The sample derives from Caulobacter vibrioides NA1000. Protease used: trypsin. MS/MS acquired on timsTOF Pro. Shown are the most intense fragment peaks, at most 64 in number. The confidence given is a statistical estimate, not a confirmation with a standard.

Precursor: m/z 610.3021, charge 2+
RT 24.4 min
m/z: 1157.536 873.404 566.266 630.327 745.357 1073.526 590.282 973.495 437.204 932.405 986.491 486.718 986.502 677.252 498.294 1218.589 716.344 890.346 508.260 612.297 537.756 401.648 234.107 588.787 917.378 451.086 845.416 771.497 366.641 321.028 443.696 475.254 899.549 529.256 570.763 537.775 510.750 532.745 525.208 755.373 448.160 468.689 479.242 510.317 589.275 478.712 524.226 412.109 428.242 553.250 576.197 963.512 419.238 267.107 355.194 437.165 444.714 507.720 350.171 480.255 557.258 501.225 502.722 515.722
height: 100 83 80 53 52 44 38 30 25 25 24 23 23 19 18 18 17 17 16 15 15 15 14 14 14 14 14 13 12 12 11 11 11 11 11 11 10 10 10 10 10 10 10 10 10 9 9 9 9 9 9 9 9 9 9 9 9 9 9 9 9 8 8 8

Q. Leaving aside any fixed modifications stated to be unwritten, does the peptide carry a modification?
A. No reportable modification.

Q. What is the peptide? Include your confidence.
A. KAVEAMDQLSQ
Match confidence: very strong
Lower-ranked matches: n/a

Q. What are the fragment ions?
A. 873.404 is b8 | 630.327 is b6 | 745.357 is b7 | 1073.526 is b10 | 590.282 is y5 | 437.204 is b8^2 | 986.502 is b9 | 234.107 is y2 | 845.416 is a8 | 475.254 is y4 | 428.242 is b4

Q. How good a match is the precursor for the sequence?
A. The theoretical m/z is 610.3030, which gives an error of -1.5 ppm.

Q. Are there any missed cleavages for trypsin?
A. 1 missed, following K1.

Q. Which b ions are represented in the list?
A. b4, b6, b7, b8, b9 and b10.

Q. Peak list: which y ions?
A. y2, y4 and y5.